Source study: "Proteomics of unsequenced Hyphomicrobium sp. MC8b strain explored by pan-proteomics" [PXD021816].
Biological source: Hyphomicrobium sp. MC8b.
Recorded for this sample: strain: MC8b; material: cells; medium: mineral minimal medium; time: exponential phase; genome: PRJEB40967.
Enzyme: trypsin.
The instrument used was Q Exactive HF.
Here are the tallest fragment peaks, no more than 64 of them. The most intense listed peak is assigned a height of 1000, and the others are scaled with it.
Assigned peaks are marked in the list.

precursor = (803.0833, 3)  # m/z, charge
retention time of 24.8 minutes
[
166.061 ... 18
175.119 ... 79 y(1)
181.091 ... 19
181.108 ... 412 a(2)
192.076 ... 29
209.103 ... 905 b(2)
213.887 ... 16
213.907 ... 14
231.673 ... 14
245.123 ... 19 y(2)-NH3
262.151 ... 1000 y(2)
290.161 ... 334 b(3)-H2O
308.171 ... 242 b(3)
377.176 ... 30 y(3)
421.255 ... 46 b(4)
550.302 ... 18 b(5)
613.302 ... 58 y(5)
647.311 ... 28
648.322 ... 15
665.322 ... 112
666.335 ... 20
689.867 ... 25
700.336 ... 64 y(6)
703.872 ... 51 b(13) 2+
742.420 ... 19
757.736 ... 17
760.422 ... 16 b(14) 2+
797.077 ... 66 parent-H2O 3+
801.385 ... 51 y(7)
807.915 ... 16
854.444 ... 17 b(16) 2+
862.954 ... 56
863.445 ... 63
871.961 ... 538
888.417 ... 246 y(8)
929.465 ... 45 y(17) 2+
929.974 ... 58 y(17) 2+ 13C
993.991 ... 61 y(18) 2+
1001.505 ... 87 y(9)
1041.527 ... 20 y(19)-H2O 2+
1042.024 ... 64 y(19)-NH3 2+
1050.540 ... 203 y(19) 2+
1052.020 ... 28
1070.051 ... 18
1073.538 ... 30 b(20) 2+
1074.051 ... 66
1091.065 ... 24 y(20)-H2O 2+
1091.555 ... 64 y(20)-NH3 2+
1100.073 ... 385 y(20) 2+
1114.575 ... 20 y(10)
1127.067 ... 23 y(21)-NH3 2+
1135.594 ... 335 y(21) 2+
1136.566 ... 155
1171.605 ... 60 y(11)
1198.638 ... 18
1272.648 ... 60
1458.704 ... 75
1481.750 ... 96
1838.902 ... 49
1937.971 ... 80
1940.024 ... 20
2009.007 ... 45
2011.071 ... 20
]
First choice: HAVLEEKRGESGLISTSHVDSR (0.50) / HAVLEEKRGESGIISTSHVDSR (0.50)